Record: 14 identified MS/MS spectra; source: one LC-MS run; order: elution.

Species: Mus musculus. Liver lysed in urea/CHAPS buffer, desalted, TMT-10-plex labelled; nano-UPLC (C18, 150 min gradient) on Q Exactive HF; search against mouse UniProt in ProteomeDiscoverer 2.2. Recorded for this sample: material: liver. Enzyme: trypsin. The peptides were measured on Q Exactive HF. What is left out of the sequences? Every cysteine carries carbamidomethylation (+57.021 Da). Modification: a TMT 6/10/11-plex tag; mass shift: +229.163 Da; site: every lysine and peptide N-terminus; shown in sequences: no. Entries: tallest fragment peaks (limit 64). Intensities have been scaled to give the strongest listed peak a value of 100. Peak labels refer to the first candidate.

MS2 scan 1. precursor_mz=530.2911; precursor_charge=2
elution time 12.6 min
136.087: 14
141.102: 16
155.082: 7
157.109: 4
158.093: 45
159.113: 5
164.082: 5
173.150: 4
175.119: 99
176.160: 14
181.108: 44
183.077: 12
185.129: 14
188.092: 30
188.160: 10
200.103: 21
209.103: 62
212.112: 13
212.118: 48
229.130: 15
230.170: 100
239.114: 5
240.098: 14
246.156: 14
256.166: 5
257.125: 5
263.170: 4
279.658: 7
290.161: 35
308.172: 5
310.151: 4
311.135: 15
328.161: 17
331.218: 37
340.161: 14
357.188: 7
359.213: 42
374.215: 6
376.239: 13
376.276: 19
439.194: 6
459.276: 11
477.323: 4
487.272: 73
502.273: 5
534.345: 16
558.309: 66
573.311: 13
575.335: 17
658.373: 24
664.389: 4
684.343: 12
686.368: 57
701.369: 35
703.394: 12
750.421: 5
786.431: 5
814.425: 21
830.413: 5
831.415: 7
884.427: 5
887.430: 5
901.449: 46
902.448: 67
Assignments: y1 175.119; y2 246.156; y3 374.215; y4 502.273; y5 573.311; y6 701.369; b1 359.213; b2 487.272; b3 558.309; b4 686.368; b5 814.425; y1-H2O 157.109; y1-NH3 158.093; y2-NH3 229.130; y3-NH3 357.188; y6-NH3 684.343; a1 331.218; a2 459.276; a4 658.373; a5 786.431; internal QA 200.103; internal QQ 257.125; internal QAQ 328.161; tag ion 230.170
Peptide candidates:
#1 EQAQQAR (confidence 99%)
Precursor mass error: +0.5 ppm | Bonds covered: 6 of 6 | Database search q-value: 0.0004

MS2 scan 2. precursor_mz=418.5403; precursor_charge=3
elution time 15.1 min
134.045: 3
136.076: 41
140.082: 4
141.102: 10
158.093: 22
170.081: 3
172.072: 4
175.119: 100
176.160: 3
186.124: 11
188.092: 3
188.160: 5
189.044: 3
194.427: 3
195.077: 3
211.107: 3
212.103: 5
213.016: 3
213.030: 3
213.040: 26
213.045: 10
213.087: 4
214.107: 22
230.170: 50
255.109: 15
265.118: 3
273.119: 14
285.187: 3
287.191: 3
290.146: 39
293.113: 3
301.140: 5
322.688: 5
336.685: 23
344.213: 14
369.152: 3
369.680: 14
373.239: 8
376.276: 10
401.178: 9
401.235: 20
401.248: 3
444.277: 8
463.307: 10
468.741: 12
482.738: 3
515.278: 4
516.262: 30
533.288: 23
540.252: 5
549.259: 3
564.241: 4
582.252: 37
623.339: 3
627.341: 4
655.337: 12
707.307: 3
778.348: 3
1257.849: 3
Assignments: y1 175.119; y2 290.146; y4 582.252; y5(2+) 369.680; b1 287.191; b2 344.213; b3 401.235; b4 516.262; b5(2+) 336.685; b7(2+) 482.738; b8(2+) 540.252; y1-NH3 158.093; y2-NH3 273.119; y3-H2O 401.178; y4-H2O 564.241; b5-NH3 655.337; a3 373.239; internal YE-CO 265.118; internal YE 293.113; imm(Y) 136.076; tag ion 230.170
Peptide candidates:
#1 GGGDRYEDR (confidence 99%)
Precursor mass error: -0.7 ppm | Bonds covered: 7 of 8 | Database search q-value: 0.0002 | Protein's organism: Mus musculus

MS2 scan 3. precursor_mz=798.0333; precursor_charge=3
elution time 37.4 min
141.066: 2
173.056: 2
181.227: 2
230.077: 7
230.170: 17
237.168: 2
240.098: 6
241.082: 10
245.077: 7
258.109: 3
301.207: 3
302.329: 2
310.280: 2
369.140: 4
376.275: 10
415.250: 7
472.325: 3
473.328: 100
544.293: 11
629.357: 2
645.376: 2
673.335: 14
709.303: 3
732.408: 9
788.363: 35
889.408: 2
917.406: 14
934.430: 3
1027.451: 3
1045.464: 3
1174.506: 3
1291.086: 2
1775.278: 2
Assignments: y1 376.275; y2 473.328; y2(2+) 237.168; y4 645.376; y5 732.408; b1 301.207; b2 415.250; b3 544.293; b4 673.335; b5 788.363; b6 917.406; b7 1045.464; b8 1174.506; b7-H2O 1027.451; a6 889.408; internal GD 173.056; internal GGD 230.077; internal EQ-H2O 240.098; internal ED 245.077; internal EQ 258.109; tag ion 230.170
Peptide candidates:
#1 ANEEDEQEEGGDGASGDPK (confidence 99%)
Precursor mass error: +2.7 ppm | Bonds covered: 12 of 18 | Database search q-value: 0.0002 | Protein's organism: Mus musculus

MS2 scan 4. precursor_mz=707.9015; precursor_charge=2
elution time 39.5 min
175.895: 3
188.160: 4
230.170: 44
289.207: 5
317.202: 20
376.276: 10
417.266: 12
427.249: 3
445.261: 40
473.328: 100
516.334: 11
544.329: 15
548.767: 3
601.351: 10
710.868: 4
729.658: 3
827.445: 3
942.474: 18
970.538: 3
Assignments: y1 376.276; y2 473.328; y7 970.538; b1 317.202; b2 445.261; b3 544.329; b4 601.351; b6 827.445; b7 942.474; b2-H2O 427.249; a1 289.207; a2 417.266; a3 516.334; tag ion 230.170
Peptide candidates:
#1 SQVGPEDPK (confidence 99%)
Precursor mass error: +1.1 ppm | Bonds covered: 7 of 8 | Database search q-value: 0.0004 | Protein's organism: Mus musculus

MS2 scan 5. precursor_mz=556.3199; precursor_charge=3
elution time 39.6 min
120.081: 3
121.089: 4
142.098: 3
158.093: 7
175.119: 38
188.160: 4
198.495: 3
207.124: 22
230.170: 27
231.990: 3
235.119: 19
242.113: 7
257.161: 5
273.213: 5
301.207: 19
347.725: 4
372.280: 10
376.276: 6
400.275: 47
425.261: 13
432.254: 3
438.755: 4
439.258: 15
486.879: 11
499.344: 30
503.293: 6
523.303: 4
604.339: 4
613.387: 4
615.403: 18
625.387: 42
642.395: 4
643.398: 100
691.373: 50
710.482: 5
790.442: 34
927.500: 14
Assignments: y1 175.119; y4 432.254; y5 503.293; y6 604.339; y7 691.373; y8 790.442; y9 927.500; b1 301.207; b2 400.275; b3 499.344; b5 643.398; b7(2+) 439.258; y1-NH3 158.093; y2-NH3 257.161; b5-H2O 625.387; b9-H2O(2+) 523.303; a1 273.213; a2 372.280; a5 615.403; internal PH-CO 207.124; internal PH 235.119; internal GSP 242.113; tag ion 230.170
Peptide candidates:
#1 AVVGSPHVSTASAVR (confidence 99%)
Precursor mass error: +0.8 ppm | Bonds covered: 11 of 14 | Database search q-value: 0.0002 | Protein's organism: Mus musculus

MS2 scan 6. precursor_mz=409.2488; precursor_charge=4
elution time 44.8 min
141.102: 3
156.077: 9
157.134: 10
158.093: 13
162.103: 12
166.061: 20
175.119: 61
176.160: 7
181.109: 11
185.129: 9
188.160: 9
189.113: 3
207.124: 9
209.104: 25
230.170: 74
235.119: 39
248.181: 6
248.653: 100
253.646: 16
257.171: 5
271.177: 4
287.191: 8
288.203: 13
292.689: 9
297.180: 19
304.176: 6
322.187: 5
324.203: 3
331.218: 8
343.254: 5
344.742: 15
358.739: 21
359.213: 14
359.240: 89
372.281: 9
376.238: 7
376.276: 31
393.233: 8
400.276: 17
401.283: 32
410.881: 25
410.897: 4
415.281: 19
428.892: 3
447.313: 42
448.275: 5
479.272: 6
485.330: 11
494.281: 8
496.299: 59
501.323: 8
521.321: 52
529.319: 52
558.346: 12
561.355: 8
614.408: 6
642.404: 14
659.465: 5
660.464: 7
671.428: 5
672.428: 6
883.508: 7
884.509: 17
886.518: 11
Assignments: y1 175.119; y2 288.203; y3 359.240; y4 496.299; y4(2+) 248.653; y5(2+) 297.180; b1 359.213; b2(2+) 358.739; b3(2+) 415.281; b5(2+) 521.321; y1-NH3 158.093; y2-NH3 271.177; y4-NH3 479.272; a1 331.218; internal AL-CO 157.134; internal HA-CO 181.109; internal AL 185.129; internal PH-CO 207.124; internal HA 209.104; internal PH 235.119; internal HAL 322.187; tag ion 230.170
Peptide candidates:
#1 EKIPDPHALR (confidence 99%)
Precursor mass error: -3.4 ppm | Bonds covered: 8 of 9 | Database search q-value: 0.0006 | Protein's organism: Mus musculus

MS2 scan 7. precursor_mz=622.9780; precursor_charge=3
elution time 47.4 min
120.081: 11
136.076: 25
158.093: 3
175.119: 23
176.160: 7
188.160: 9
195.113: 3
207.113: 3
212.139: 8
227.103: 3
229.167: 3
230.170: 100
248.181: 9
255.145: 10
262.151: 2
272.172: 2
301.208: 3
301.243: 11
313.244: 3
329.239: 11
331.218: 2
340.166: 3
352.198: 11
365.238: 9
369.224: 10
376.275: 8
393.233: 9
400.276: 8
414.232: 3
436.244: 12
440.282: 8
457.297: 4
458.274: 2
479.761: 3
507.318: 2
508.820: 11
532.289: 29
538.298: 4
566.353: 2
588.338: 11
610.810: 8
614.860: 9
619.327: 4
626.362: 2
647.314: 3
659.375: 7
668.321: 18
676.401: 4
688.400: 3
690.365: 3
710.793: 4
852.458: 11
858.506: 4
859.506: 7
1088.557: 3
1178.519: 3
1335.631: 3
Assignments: y1 175.119; y2 272.172; y3 369.224; y4 532.289; y5 647.314; b1 301.208; b6(2+) 436.244; b7(2+) 479.761; b9(2+) 610.810; b10 1335.631; b10(2+) 668.321; y1-NH3 158.093; y2-NH3 255.145; y3-NH3 352.198; b2-NH3 440.282; b8-NH3 1088.557; imm(F) 120.081; imm(Y) 136.076; tag ion 230.170
Peptide candidates:
#1 ARPTTDSFDDYPPR (confidence 99%)
Precursor mass error: +0.6 ppm | Bonds covered: 8 of 13 | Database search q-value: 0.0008 | Protein's organism: Mus musculus

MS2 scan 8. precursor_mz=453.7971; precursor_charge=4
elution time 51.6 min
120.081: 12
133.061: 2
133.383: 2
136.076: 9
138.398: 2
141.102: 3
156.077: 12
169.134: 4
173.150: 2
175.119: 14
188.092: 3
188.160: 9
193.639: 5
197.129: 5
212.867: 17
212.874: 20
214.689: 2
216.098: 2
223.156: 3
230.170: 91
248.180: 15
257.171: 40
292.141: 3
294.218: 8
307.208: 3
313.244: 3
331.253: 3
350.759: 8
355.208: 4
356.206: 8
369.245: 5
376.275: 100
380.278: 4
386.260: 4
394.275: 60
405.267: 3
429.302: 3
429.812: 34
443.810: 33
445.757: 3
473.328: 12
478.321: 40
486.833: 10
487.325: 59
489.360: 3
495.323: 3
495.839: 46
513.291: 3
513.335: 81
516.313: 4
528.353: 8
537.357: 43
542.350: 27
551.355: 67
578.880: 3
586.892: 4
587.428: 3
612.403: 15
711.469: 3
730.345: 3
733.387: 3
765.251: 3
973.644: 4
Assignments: y1 376.275; y2 513.335; y2(2+) 257.171; y3 612.403; y4 711.469; b1 587.428; b1(2+) 294.218; b2(2+) 350.759; b3(2+) 394.275; b4(2+) 443.810; b5 973.644; b5(2+) 487.325; b6(2+) 551.355; y2-H2O 495.323; b5-H2O(2+) 478.321; b6-H2O(2+) 542.350; internal SQ 216.098; tag ion 230.170
Peptide candidates:
#1 KLSVSQVVHK (confidence 99%)
Precursor mass error: -0.5 ppm | Bonds covered: 9 of 9 | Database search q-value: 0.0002 | Protein's organism: Mus musculus

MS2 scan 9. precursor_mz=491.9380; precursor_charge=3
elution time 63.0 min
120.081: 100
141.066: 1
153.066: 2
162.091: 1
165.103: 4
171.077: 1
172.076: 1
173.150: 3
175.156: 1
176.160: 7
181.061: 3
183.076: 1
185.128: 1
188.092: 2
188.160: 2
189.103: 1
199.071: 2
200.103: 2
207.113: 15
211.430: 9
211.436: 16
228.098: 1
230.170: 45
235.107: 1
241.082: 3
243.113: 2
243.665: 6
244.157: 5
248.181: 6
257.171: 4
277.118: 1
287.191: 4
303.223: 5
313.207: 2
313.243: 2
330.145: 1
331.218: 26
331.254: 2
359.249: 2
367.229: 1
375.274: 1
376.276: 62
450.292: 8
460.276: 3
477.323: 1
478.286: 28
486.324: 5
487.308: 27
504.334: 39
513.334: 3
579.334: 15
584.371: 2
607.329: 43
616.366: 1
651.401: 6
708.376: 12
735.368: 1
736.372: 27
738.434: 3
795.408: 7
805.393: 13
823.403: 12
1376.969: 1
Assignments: y1 376.276; y2 504.334; y3 651.401; y4 738.434; b1 331.218; b2 478.286; b3 607.329; b4 736.372; b5 823.403; y1-NH3 359.249; y2-H2O 486.324; y2-NH3 487.308; y2-NH3(2+) 244.157; b2-H2O 460.276; b5-H2O 805.393; a1 303.223; a2 450.292; a3 579.334; a4 708.376; a5 795.408; internal SF-CO 207.113; internal SF 235.107; internal FE 277.118; imm(F) 120.081; tag ion 230.170
Peptide candidates:
#1 TFEESFQK (confidence 99%)
Precursor mass error: +0.3 ppm | Bonds covered: 7 of 7 | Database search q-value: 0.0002 | Protein's organism: Mus musculus

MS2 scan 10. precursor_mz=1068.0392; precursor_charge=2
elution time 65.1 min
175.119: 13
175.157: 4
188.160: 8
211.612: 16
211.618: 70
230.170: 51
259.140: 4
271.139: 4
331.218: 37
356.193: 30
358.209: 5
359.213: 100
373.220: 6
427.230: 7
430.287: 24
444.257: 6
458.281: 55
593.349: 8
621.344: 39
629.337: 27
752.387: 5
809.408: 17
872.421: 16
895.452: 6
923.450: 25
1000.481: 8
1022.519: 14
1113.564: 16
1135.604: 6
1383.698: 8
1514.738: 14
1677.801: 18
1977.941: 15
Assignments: y1 175.119; y3 373.220; y4 444.257; y6 629.337; y9 872.421; y10 1000.481; y11 1113.564; y14 1383.698; y15 1514.738; y16 1677.801; b1 359.213; b2 458.281; b3 621.344; b4 752.387; b5 809.408; b6 923.450; b7 1022.519; b8 1135.604; y2-NH3 259.140; y3-NH3 356.193; y4-NH3 427.230; a1 331.218; a2 430.287; a3 593.349; a6 895.452; internal GNV 271.139; tag ion 230.170
Peptide candidates:
#1 EVYMGNVIQGGEGQAPTR (confidence 99%)
Precursor mass error: -1.9 ppm | Bonds covered: 13 of 17 | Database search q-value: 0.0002 | Protein's organism: Mus musculus

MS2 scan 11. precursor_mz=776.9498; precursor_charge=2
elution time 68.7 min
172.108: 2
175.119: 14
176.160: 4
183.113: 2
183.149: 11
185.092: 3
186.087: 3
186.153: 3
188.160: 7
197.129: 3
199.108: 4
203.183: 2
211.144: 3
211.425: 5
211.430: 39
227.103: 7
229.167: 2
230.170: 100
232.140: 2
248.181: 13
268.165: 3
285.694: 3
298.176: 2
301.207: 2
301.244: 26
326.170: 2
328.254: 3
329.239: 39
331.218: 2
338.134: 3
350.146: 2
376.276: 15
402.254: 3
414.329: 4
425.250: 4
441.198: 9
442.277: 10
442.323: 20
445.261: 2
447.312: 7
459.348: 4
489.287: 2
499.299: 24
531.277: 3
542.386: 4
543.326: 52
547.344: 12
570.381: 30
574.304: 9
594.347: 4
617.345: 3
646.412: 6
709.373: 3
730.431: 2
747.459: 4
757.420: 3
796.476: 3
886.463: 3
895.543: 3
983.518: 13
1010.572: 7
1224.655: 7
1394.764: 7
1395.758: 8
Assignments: y1 175.119; y2 232.140; y4 442.277; y5 543.326; y7 757.420; y8 886.463; y9 983.518; y11 1224.655; b1 329.239; b2 442.323; b3 570.381; b5 796.476; b6 895.543; b7 1010.572; y4-NH3 425.250; a1 301.244; a2 414.329; a3 542.386; internal PLG 268.165; internal PEV 326.170; internal PEVD 441.198; tag ion 230.170
Peptide candidates:
#1 VIQPEVDTPLGR (confidence 99%)
Precursor mass error: +1.7 ppm | Bonds covered: 10 of 11 | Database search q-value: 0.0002 | Protein's organism: Mus musculus

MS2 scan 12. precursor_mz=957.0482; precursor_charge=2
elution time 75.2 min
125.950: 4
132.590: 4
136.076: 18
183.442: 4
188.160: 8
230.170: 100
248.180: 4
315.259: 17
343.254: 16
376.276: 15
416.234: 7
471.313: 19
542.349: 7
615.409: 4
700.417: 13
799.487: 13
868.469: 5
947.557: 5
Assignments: y1 376.276; y5 868.469; b1 343.254; b2 471.313; b3 542.349; b5 700.417; b6 799.487; a1 315.259; imm(Y) 136.076; tag ion 230.170
Peptide candidates:
#1 LQAGTVFVNTYNK (confidence 99%)
Precursor mass error: -0.3 ppm | Bonds covered: 7 of 12 | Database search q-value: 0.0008 | Protein's organism: Mus musculus

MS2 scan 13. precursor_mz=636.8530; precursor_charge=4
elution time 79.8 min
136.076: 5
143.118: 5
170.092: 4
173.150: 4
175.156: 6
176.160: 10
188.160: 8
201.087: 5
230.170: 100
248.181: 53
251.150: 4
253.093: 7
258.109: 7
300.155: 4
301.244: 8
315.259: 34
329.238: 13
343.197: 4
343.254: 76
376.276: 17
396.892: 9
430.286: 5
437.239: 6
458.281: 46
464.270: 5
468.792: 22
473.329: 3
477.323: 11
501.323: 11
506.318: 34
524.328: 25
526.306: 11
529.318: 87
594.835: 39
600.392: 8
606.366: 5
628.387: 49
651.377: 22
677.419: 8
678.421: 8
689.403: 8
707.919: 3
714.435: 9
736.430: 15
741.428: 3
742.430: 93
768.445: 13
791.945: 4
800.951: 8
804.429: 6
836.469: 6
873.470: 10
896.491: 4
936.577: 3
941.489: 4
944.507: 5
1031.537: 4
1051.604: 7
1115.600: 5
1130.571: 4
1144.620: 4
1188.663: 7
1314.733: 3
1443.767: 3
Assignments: y1 376.276; y2 473.329; y6(2+) 437.239; y7 944.507; y8 1031.537; b2 430.286; b3 501.323; b8 1115.600; b13(2+) 800.951; b14(2+) 836.469; y5-NH3 741.428; b13-H2O(2+) 791.945; tag ion 230.170
Peptide candidates:
#1 SLAFHGCLLIATSADDIGPK (confidence 90%)
Precursor mass error: +0.2 ppm | Bonds covered: 8 of 19 | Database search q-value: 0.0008 | Protein's organism: Mus musculus

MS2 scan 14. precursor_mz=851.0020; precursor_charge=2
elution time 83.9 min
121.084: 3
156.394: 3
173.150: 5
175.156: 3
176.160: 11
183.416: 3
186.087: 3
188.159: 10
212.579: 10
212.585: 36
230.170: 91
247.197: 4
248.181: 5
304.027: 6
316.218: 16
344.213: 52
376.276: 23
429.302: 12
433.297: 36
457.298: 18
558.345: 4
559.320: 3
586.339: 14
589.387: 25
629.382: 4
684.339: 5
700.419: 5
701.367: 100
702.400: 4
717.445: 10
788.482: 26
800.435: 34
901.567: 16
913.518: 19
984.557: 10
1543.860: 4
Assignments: y1 376.276; y2 433.297; y4 589.387; y5 717.445; y6 788.482; y7 901.567; b1 344.213; b2 457.298; b3 586.339; b4 701.367; b5 800.435; b6 913.518; b7 984.557; y5-NH3 700.419; b4-NH3 684.339; a1 316.218; a2 429.302; internal QG 186.087; tag ion 230.170
Peptide candidates:
#1 NIEDVIAQGVGK (confidence 99%)
Precursor mass error: +1.2 ppm | Bonds covered: 10 of 11 | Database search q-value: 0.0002